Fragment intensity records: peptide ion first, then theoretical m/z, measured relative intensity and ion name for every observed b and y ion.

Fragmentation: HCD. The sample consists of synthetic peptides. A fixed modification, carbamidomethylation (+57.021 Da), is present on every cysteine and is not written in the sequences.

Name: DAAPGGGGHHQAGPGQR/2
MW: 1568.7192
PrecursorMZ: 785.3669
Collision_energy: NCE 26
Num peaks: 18
175.119 2 y_1
187.071 2 b_2
258.108 1 b_3
457.252 3 y_4
494.247 1 y_9++
514.273 6 y_5
585.310 6 y_6
656.816 100 y_14++
692.335 16 y_15++
713.369 6 y_7
720.306 5 b_9
727.853 31 y_16++
850.428 8 y_8
857.365 4 b_10
985.423 4 b_11
1056.461 6 b_12
1215.573 1 y_13
1312.625 3 y_14

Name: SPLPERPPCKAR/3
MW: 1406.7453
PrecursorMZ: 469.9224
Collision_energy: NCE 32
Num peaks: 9
175.119 3 y_1
185.092 10 b_2
298.176 2 b_3
442.748 4 y_7++
507.269 3 y_8++
555.795 100 y_9++
612.338 21 y_10++
660.864 2 y_11++
728.387 6 y_6

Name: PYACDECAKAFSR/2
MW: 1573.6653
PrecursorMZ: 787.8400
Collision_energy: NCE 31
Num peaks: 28
175.119 12 y_1
261.123 66 b_2
262.151 21 y_2
332.160 42 b_3
409.219 22 y_3
420.213 2 y_7++
480.257 42 y_4
484.735 4 y_8++
492.191 12 b_4
542.248 4 y_9++
607.218 19 b_5
608.352 18 y_5
622.263 32 y_10++
657.782 100 y_11++
679.389 21 y_6
736.261 5 b_6
739.314 74 y_12++
839.419 33 y_7
896.291 3 b_7
967.328 4 b_8
968.462 41 y_8
1083.489 45 y_9
1095.423 8 b_9
1166.460 6 b_10
1243.519 59 y_10
1314.557 89 y_11
1400.561 1 b_12
1477.620 18 y_12

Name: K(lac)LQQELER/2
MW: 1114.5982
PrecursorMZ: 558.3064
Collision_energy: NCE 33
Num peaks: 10
175.119 100 y_1
304.162 12 y_2
314.207 35 b_2
417.246 14 y_3
442.266 63 b_3
458.248 16 y_7++
471.251 4 b_7++
570.325 53 b_4
802.405 4 y_6
941.494 4 b_7

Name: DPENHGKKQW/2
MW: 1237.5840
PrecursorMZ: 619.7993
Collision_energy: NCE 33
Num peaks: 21
205.097 13 y_1
213.087 9 b_2
333.156 6 y_2
342.130 7 b_3
392.217 3 y_6++
449.238 9 y_7++
453.725 3 b_8++
456.173 3 b_4
461.251 7 y_3
513.759 6 y_8++
517.754 17 b_9++
562.286 100 y_9++
589.346 2 y_4
593.231 5 b_5
646.367 10 y_5
650.253 2 b_6
778.348 3 b_7
783.426 8 y_6
897.469 6 y_7
906.443 5 b_8
1026.512 2 y_8

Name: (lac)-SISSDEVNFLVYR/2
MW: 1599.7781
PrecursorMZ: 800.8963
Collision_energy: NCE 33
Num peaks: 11
175.119 100 y_1
338.182 14 y_2
437.251 13 y_3
550.335 7 y_4
697.403 11 y_5
721.370 8 y_12++
811.446 21 y_6
910.515 20 y_7
1039.557 13 y_8
1154.584 22 y_9
1241.616 46 y_10